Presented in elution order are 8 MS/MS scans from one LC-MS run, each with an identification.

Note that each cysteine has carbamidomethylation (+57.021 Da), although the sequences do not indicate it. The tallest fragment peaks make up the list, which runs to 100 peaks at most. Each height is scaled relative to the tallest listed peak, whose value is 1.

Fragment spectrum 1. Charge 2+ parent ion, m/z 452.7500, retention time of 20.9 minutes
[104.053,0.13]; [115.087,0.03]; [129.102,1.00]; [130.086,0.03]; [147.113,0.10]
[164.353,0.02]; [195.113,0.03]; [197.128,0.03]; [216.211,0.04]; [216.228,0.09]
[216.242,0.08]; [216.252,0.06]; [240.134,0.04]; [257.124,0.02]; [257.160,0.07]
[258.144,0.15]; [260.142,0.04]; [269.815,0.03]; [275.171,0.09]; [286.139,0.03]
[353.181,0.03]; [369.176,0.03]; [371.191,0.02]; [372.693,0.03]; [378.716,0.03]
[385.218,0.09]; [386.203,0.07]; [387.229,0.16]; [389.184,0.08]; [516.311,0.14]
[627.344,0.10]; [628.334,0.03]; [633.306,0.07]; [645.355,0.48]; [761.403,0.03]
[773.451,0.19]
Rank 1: MKEIQQK
Posterior probability: 0.99
Competing matches: n/a
Cleavages seen: 5 of 6
What each peak is:
- imm(M), 104.053
- y1-H2O, 129.102
- y1-NH3, 130.086
- y1, 147.113
- internal QQ, 257.124
- y2-H2O, 257.160
- y2-NH3, 258.144
- b2, 260.142
- y2, 275.171
- internal EIQ-H2O, 353.181
- internal EIQ, 371.191
- y6-NH3^2+, 378.716
- y3-H2O, 385.218
- y3-NH3, 386.203
- y6^2+, 387.229
- b3, 389.184
- y4, 516.311
- y5-H2O, 627.344
- y5-NH3, 628.334
- y5, 645.355
- y6, 773.451

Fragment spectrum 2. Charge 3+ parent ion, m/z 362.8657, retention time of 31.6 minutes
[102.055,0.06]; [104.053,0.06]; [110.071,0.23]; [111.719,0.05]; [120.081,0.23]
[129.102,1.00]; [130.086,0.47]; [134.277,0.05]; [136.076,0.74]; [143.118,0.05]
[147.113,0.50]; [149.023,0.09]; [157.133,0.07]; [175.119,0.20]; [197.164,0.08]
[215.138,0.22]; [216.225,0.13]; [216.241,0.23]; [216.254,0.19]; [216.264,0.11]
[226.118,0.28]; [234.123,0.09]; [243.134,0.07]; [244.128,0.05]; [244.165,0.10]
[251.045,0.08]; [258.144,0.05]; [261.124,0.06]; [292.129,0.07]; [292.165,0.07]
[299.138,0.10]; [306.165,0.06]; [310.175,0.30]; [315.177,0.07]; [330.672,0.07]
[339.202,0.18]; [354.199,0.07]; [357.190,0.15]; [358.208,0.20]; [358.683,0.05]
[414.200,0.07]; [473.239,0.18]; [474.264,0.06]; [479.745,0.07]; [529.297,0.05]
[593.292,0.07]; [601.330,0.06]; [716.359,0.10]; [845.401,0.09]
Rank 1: KLEDKYYK
Posterior probability: 0.99
Competing matches: n/a
Cleavages seen: 7 of 7
What each peak is:
- imm(E), 102.055
- y1-H2O, 129.102
- y1-NH3, 130.086
- imm(Y), 136.076
- y1, 147.113
- y2-H2O, 292.165
- y2, 310.175
- b3-NH3, 354.199
- precursor-NH3^3+, 357.190
- y5^2+, 358.683
- y6-H2O^2+, 414.200
- y3, 473.239
- y7^2+, 479.745
- y4, 601.330
- y5, 716.359
- y6, 845.401

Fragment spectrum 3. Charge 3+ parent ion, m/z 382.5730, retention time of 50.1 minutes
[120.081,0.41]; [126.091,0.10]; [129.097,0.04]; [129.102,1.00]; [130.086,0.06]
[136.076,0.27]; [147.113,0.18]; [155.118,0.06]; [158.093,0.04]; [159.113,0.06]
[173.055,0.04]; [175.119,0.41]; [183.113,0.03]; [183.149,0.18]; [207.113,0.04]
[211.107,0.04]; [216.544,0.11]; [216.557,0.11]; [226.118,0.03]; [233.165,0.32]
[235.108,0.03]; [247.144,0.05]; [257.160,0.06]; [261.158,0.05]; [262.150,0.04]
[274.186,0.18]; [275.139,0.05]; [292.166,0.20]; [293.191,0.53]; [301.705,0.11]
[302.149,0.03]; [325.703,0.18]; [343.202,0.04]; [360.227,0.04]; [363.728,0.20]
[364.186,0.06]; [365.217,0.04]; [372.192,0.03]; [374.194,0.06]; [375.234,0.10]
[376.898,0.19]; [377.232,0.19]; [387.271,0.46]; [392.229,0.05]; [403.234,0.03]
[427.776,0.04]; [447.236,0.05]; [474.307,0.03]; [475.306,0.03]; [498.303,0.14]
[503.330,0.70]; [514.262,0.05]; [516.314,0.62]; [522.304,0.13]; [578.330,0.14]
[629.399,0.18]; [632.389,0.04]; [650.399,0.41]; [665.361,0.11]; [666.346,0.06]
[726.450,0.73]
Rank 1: KYKPIEIVR
Posterior probability: 0.99
Competing matches: n/a
Cleavages seen: 7 of 8
What each peak is:
- imm(Y), 136.076
- y1-NH3, 158.093
- y1, 175.119
- y2-NH3, 257.160
- y2, 274.186
- b2-NH3, 275.139
- b2, 292.166
- y6^2+, 363.728
- precursor-NH3^3+, 376.898
- precursor-NH3^3+ isotope, 377.232
- y3, 387.271
- b3-NH3, 403.234
- y7^2+, 427.776
- y4-H2O, 498.303
- y4, 516.314
- y5, 629.399
- y6, 726.450

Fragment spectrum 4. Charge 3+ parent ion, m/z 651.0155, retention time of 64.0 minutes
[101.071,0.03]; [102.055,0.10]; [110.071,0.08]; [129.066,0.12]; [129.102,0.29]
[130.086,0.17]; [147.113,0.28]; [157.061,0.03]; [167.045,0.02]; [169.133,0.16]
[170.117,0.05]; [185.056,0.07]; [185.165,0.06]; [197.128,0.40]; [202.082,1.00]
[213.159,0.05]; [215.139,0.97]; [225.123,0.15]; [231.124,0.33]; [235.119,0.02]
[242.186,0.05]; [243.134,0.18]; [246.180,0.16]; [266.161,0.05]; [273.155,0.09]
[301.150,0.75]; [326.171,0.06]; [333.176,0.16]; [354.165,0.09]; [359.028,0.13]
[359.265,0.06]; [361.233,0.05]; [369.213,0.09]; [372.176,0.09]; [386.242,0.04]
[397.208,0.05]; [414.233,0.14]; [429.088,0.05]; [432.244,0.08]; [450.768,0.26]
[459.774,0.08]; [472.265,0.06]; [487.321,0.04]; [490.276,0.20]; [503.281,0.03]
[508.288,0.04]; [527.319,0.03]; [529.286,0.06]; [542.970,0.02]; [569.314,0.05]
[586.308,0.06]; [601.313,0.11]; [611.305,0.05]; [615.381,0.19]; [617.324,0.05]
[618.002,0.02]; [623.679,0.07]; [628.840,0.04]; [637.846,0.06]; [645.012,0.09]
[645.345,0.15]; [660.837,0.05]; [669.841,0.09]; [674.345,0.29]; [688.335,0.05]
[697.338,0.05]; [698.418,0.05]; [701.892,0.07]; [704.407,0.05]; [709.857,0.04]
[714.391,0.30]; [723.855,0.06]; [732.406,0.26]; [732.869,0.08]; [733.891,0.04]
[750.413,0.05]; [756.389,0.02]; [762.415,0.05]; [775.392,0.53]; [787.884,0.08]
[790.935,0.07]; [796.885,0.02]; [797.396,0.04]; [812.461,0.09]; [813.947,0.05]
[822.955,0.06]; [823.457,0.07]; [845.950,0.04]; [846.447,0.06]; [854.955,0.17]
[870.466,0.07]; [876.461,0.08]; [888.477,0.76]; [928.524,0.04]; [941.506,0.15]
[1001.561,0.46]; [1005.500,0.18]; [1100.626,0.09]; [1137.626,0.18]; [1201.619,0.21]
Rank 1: EIELKHPVENM[Oxidation]GAQLVK
Posterior probability: 0.99
Competing matches: n/a
Cleavages seen: 14 of 16
What each peak is:
- imm(Q), 101.071
- a1, 102.055
- imm(H), 110.071
- y1-H2O, 129.102
- y1-NH3, 130.086
- y1, 147.113
- a2, 215.139
- b2-H2O, 225.123
- b2, 243.134
- y2, 246.180
- internal PVE, 326.171
- b3-H2O, 354.165
- y3, 359.265
- b3, 372.176
- y4, 487.321
- internal ELKH, 508.288
- b9-H2O^2+, 529.286
- y11-CH4SO^2+, 569.314
- b10-H2O^2+, 586.308
- y11^2+, 601.313
- y6, 615.381
- y12-CH4SO^2+, 637.846
- precursor-H2O^3+, 645.012
- precursor-H2O^3+ isotope, 645.345
- y12-H2O^2+, 660.837
- y12^2+, 669.841
- b12-H2O^2+, 688.335
- b12^2+, 697.338
- y7-CH4SO, 698.418
- y13-CH4SO^2+, 701.892
- b13-H2O^2+, 723.855
- b6-H2O, 732.406
- y13^2+, 733.891
- b6, 750.413
- y7, 762.415
- b14-H2O^2+, 787.884
- b14^2+, 796.885
- y8-CH4SO, 812.461
- y15-CH4SO^2+, 822.955
- y15-CH4SO^2+ isotope, 823.457
- y15-H2O^2+, 845.950
- y15-NH3^2+, 846.447
- y15^2+, 854.955
- y8, 876.461
- b8-H2O, 928.524
- y9-CH4SO, 941.506
- y9, 1005.500
- y11-CH4SO, 1137.626
- y11, 1201.619
Probable co-eluting peptide: SNVILTGNAVGEK [z=2] - b2 202.082, b3 301.150, y3 333.176, b4 414.233, y4 432.244, y5 503.281, b5 527.319, y6 617.324, y7 674.345, y8 775.392, b9 870.466, y9 888.477, y10 1001.561, y11 1100.626

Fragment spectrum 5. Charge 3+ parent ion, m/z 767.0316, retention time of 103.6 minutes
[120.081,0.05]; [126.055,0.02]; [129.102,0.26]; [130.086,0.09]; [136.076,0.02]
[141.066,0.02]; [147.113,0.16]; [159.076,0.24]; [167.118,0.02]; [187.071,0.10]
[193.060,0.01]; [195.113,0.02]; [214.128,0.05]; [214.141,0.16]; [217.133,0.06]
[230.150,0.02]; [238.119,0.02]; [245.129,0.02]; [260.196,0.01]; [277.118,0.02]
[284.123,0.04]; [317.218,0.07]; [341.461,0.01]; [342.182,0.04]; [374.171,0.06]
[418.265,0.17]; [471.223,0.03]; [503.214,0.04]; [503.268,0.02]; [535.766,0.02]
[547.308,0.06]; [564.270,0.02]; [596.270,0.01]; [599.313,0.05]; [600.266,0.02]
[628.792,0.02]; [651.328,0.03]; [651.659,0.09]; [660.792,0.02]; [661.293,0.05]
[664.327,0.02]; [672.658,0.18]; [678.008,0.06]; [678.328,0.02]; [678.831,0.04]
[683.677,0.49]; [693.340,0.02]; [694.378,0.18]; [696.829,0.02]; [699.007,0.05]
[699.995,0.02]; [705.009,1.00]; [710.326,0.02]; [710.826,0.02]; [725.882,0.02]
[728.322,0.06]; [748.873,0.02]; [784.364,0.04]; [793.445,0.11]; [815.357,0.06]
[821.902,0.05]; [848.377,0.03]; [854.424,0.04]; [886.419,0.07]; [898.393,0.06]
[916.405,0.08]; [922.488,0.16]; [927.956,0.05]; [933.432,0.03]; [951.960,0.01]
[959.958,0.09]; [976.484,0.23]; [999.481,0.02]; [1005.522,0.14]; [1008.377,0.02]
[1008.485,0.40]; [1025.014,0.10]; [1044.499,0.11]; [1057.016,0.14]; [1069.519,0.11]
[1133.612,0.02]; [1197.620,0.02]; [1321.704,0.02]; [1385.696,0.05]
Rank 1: DAPPFEEQSTKM[Oxidation]EVFETGIK
Posterior probability: 0.99
Competing matches: n/a
Cleavages seen: 16 of 19
What each peak is:
- imm(F), 120.081
- y1-H2O, 129.102
- y1-NH3, 130.086
- y1, 147.113
- a2, 159.076
- b2, 187.071
- y2, 260.196
- b3, 284.123
- y3, 317.218
- internal PPF, 342.182
- internal PFE, 374.171
- y4, 418.265
- internal PPFE, 471.223
- internal PFEE, 503.214
- y5, 547.308
- y10^2+, 599.313
- internal PPFEE, 600.266
- y17^3+, 672.658
- y6, 694.378
- y18^3+, 705.009
- internal PPFEEQ, 728.322
- y13-NH3^2+, 748.873
- y7, 793.445
- y14^2+, 821.902
- y15-CH4SO^2+, 854.424
- y15^2+, 886.419
- y8, 922.488
- y16-CH4SO^2+, 927.956
- y16^2+, 959.958
- y17-CH4SO^2+, 976.484
- y17-H2O^2+, 999.481
- y9-CH4SO, 1005.522
- y17^2+, 1008.485
- y18-CH4SO^2+, 1025.014
- y18^2+, 1057.016
- y9, 1069.519
- y10-CH4SO, 1133.612
- y10, 1197.620
- y12-CH4SO, 1321.704
- y12, 1385.696

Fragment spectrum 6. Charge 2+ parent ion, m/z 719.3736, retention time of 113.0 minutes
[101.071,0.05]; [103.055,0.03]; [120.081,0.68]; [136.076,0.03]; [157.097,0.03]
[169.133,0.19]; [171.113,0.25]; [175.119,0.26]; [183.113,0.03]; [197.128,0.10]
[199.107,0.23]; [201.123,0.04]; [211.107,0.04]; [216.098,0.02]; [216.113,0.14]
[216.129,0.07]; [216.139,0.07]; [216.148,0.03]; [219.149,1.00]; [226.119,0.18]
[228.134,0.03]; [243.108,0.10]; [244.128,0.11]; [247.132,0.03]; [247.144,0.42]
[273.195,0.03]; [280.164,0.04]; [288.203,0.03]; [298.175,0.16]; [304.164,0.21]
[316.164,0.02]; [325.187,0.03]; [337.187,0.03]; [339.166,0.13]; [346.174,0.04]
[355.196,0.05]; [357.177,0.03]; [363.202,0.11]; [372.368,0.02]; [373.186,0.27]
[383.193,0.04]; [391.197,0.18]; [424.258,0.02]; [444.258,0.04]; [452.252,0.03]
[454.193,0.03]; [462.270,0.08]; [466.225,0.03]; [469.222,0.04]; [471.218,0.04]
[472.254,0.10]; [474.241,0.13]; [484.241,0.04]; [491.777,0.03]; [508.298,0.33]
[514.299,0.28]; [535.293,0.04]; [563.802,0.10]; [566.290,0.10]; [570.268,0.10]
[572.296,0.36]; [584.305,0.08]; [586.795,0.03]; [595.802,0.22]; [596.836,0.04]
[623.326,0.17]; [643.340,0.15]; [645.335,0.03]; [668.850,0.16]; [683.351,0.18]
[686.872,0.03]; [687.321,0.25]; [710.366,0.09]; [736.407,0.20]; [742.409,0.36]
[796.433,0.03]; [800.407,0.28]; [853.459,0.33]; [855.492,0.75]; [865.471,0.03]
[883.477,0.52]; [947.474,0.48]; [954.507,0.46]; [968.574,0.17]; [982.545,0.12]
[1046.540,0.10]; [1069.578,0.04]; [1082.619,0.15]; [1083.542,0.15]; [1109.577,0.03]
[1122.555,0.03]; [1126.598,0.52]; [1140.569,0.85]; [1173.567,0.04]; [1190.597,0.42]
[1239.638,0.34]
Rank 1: TPVGETGIITYMR
Posterior probability: 0.99
Competing matches: n/a
Cleavages seen: 11 of 12
What each peak is:
- imm(Y), 136.076
- a2, 171.113
- y1, 175.119
- b2, 199.107
- b3-H2O, 280.164
- b3, 298.175
- b4-H2O, 337.187
- b4, 355.196
- internal PVGE, 383.193
- b5-H2O, 466.225
- y3, 469.222
- b5, 484.241
- y4, 570.268
- y12^2+, 668.850
- y5, 683.351
- precursor-H2O^2+, 710.366
- y6, 796.433
- y7, 853.459
- y8, 954.507
- y9, 1083.542
- y10-H2O, 1122.555
- y10, 1140.569
- y11, 1239.638

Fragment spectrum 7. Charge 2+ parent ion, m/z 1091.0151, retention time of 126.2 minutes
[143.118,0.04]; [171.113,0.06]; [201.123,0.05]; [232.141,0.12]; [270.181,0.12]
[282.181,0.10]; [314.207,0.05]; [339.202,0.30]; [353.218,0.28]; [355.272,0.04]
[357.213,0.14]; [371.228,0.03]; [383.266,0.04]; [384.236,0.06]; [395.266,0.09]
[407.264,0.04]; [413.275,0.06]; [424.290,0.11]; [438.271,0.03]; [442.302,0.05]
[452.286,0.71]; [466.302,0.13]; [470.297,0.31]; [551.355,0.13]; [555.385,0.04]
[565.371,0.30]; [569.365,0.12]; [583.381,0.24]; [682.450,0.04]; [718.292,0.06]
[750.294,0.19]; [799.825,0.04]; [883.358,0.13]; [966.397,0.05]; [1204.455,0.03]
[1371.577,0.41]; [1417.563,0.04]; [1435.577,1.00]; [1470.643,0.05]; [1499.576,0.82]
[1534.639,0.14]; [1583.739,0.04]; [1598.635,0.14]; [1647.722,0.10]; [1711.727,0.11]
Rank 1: GIVSIIVPQEDM[Oxidation]PYM[Oxidation]EDGR
Posterior probability: 0.90
Competing matches: n/a
Cleavages seen: 8 of 18
What each peak is:
- a2, 143.118
- b2, 171.113
- internal SI, 201.123
- y2, 232.141
- b3, 270.181
- internal SII, 314.207
- b4-H2O, 339.202
- b4, 357.213
- internal IVSI, 413.275
- internal IVPQ, 438.271
- a5, 442.302
- b5-H2O, 452.286
- b5, 470.297
- a6, 555.385
- b6-H2O, 565.371
- b6, 583.381
- b7, 682.450
- y12-CH4SO^2+, 718.292
- y12^2+, 750.294
- y13^2+, 799.825
- y7, 883.358
- y8-CH4SO, 966.397
- y12-CH4SO, 1435.577
- y12, 1499.576
- y13-CH4SO, 1534.639
- y13, 1598.635
- y14-CH4SO, 1647.722
- y14, 1711.727

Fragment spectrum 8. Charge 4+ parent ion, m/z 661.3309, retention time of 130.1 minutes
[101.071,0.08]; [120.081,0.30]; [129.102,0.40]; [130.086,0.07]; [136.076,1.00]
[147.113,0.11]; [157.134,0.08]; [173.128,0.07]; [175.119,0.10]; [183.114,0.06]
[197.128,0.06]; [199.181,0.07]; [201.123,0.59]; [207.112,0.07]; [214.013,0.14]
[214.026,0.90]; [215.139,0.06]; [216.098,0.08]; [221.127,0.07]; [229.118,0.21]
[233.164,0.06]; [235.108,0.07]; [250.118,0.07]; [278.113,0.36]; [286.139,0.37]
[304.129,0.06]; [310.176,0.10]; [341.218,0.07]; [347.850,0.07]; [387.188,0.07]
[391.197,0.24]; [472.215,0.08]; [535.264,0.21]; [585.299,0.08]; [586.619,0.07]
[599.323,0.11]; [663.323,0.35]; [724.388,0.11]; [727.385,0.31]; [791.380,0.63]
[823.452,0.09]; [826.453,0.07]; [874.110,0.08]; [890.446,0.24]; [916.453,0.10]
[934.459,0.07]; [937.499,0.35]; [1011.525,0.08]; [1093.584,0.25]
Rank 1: YNLLAQSGSYALSQANAVQQNVM[Oxidation]R
Posterior probability: 0.90
Competing matches: n/a
Cleavages seen: 8 of 23
What each peak is:
- imm(Q), 101.071
- imm(Y), 136.076
- y1, 175.119
- a2, 250.118
- b2, 278.113
- internal NLL, 341.218
- b3, 391.197
- y4, 535.264
- y5-CH4SO, 599.323
- y5, 663.323
- y6-CH4SO, 727.385
- y6, 791.380
- y7-CH4SO, 826.453
- y7, 890.446
- b9-H2O, 916.453
- b9, 934.459
- y9-CH4SO, 1011.525

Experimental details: Sample from Nautilia sp. PV-1. Cells lysed in Laemmli buffer with sonication and urea, SDS-PAGE gel bands trypsin-digested, peptides desalted on a precolumn and separated on a 75 µm nano column; label-free spectral counting on Q Exactive HF with nanoelectrospray. For digestion, trypsin was used. Instrument of acquisition: Q Exactive HF.